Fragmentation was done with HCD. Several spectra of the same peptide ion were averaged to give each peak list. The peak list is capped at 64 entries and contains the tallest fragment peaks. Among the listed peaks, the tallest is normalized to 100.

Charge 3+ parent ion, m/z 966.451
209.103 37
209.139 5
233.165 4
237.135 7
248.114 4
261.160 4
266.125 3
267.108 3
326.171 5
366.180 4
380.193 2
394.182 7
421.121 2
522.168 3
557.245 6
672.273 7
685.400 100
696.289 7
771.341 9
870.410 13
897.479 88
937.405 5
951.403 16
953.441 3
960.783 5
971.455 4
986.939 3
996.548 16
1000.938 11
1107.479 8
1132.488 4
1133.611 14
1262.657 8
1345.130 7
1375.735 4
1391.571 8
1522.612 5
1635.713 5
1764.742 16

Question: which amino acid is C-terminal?
Residue: arginine (R).

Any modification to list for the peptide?
Yes, report carbamidomethylation on C10.

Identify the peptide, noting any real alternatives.
HAGQYDVVTC[Carbamidomethyl]MEMLEHVPDPQSVVR
Confidence: 99%

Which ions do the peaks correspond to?
* 209.103 = b2
* 209.139 = internal HV-CO
* 237.135 = internal HV
* 248.114 = b3-H2O
* 266.125 = b3
* 267.108 = internal EH
* 366.180 = internal EHV
* 380.193 = internal LEH
* 394.182 = b4
* 421.121 = internal C[Carbamidomethyl]ME
* 522.168 = internal TC[Carbamidomethyl]ME
* 557.245 = b5
* 672.273 = b6
* 685.400 = y6
* 696.289 = b12 2+
* 771.341 = b7
* 870.410 = b8
* 897.479 = y8
* 951.403 = b16 2+
* 953.441 = b9-H2O
* 960.783 = precursor-NH3 3+
* 971.455 = b9
* 996.548 = y9
* 1000.938 = b17 2+
* 1133.611 = y10
* 1262.657 = y11
* 1345.130 = y23 2+
* 1375.735 = y12
* 1391.571 = b12
* 1522.612 = b13
* 1764.742 = b15